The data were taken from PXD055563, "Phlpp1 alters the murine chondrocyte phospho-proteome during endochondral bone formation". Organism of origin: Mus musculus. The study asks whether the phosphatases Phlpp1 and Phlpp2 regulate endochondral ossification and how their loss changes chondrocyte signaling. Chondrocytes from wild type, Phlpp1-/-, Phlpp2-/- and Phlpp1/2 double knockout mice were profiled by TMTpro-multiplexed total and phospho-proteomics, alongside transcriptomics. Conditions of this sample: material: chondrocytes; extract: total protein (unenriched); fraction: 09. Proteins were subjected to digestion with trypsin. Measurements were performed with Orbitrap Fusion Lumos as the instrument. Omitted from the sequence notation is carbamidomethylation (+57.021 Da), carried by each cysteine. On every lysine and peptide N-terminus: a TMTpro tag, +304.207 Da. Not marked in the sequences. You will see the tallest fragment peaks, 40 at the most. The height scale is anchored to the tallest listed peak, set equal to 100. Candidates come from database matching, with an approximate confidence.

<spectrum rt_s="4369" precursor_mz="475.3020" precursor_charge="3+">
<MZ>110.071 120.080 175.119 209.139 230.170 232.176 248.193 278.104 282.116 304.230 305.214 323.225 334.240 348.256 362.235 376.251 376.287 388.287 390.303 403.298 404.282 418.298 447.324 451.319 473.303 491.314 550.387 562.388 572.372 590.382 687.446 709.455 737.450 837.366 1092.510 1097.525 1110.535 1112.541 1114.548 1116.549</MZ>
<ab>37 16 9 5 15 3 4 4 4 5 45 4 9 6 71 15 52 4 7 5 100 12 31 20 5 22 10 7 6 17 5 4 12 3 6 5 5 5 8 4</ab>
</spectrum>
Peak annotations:
ion	m/z
y1 +K	451.319
y2 +V	550.387
y3 +H	687.446
b1 +V	404.282
b2 +S	491.314
b3 +V	590.382
b4 +F	737.450
b2-H2O	473.303
b3-H2O	572.372
a1	376.287
a3	562.388
a4	709.455
imm. H	110.071
imm. F	120.080
cleaved tag	305.214
First choice: VSVFHVK - 0.99
Elemental formula: C55[13C]14H112N12[15N]4O15 | Theoretical neutral mass: 1422.8844 Da | Precursor mass error: -0.2 ppm | Explained intensity: 59% | Cleavages seen: 6 of 6 | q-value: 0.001 | Source protein: RNA polymerase II elongation factor ELL (Ell, O08856) | Residues: 23-29 | Protein's organism: Mus musculus | Neutral mass: 1422.884 Da